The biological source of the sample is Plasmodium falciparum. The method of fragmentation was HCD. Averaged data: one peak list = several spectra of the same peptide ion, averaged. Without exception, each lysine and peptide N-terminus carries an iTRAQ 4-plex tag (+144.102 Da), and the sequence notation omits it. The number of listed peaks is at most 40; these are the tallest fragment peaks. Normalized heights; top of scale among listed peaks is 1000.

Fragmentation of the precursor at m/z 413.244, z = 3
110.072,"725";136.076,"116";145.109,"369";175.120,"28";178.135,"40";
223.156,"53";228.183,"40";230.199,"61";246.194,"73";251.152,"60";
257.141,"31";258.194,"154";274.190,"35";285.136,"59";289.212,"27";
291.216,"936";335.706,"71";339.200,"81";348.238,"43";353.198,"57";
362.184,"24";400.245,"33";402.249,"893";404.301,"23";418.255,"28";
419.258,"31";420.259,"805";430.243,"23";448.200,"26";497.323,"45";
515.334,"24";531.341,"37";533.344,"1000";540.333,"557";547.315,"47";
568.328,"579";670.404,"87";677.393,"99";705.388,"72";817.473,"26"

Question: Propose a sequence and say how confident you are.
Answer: IYFHLEK, 0.99

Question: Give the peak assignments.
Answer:
y1: 291.216
y2: 420.259
y3: 533.344
y4: 670.404
y4^2+: 335.706
y5: 817.473
b1: 258.194
b3: 568.328
b4: 705.388
b4^2+: 353.198
y1-NH3: 274.190
y2-H2O: 402.249
y3-H2O: 515.334
a1: 230.199
a3: 540.333
a4: 677.393
int HL-CO: 223.156
int HL: 251.152
int FH-CO: 257.141
int FH: 285.136
int YFH: 448.200
immonium H: 110.072
immonium Y: 136.076
cleaved tag: 145.109

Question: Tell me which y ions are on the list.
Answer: y1, y2, y3, y4 and y5.

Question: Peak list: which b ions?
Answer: b1, b3 and b4.

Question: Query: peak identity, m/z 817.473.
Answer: The ion y5 accounts for m/z 817.473: the last 5 residues (FHLEK), charge 1+.